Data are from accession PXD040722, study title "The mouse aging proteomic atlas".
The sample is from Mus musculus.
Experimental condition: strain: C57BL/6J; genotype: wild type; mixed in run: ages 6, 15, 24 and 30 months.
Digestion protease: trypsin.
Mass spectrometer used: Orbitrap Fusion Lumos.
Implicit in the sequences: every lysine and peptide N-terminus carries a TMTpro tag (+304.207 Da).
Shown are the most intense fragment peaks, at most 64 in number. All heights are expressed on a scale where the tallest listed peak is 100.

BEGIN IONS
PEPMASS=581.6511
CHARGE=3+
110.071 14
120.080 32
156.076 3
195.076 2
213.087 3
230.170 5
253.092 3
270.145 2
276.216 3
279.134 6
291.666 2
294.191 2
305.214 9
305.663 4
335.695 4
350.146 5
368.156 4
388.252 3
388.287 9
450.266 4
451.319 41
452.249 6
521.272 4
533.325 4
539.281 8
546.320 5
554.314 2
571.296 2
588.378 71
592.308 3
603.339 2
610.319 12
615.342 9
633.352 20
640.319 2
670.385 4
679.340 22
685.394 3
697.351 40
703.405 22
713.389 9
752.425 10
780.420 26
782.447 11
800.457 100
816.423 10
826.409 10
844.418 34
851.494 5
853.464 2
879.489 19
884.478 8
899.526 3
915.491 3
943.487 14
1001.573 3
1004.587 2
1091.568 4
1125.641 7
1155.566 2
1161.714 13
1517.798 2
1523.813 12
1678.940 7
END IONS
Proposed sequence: M[Oxidation]SASFVPDHK 99%
Modifications: oxidation on M1
Molecular formula: C65[13C]14H125N15[15N]4O22S
Precursor error: -0.2 ppm
Share of listed intensity explained: 79%
Bonds covered: 9 of 9
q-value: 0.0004
From protein: Ryanodine receptor 1 (Ryr1, E9PZQ0)
Taxon: Mus musculus
Order not fixed by the main ion series: none
Matched peaks: [(110.071, "Imm-H"), (120.080, "Imm-F"), (213.087, "int PD"), (253.092, "int DH"), (305.214, "whole tag"), (350.146, "int PDH"), (450.266, "y5^2+"), (451.319, "y1"), (452.249, "b1"), (521.272, "b2-H2O"), (539.281, "b2"), (546.320, "b3-CH4SO"), (588.378, "y2"), (592.308, "b3-H2O"), (610.319, "b3"), (633.352, "b4-CH4SO"), (679.340, "b4-H2O"), (685.394, "y3-H2O"), (697.351, "b4"), (703.405, "y3"), (780.420, "b5-CH4SO"), (782.447, "y4-H2O"), (800.457, "y4"), (816.423, "a5"), (826.409, "b5-H2O"), (844.418, "b5"), (879.489, "b6-CH4SO"), (899.526, "y5"), (915.491, "a6"), (943.487, "b6"), (1091.568, "b8-CH4SO"), (1155.566, "b8")]